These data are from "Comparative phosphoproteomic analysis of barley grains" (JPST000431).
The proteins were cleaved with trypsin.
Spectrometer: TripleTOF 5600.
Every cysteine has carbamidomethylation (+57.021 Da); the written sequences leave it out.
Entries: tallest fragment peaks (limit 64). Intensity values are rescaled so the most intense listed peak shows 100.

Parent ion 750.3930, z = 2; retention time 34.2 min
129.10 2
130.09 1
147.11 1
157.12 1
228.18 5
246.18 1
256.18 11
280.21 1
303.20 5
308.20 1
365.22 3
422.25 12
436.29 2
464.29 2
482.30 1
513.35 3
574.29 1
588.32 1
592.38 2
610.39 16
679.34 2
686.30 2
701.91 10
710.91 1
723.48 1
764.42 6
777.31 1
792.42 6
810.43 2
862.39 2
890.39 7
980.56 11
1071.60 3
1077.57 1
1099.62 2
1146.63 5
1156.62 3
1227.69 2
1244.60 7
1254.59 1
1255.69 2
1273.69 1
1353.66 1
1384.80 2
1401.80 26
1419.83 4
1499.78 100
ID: RVPS[Phospho]PCLPPIGVK
Confidence: high
Elemental formula: C64H111N18O19PS
Theoretical neutral mass: 1498.7731 Da
Precursor error: -1.1 ppm
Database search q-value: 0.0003
Order not shown by the fragments: R1-V2, P5-C6, P9-I10
Peak labels:
* 147.11 = y1 +K
* 246.18 = y2 +V
* 303.20 = y3 +G
* 513.35 = y5 +PI
* 610.39 = y6 +P
* 723.48 = y7 +L
* 980.56 = y9 +PC
* 574.29 = y10^2 +S[Phospho]
* 1244.60 = y11 +P
* 256.18 = b2 +RV
* 777.31 = b6
* 890.39 = b7 +L
* 1254.59 = b11
* 1353.66 = b12 +V
* 129.10 = y1-H2O
* 130.09 = y1-NH3
* 1146.63 = y11-H3PO4
* 422.25 = b4-H3PO4
* 679.34 = b6-H3PO4
* 792.42 = b7-H3PO4
* 1099.62 = b10-H3PO4
* 1156.62 = b11-H3PO4
* 1255.69 = b12-H3PO4
* 228.18 = a2
* 1499.78 = precursor
* 365.22 = internal-PPIG
* 464.29 = internal-PPIGV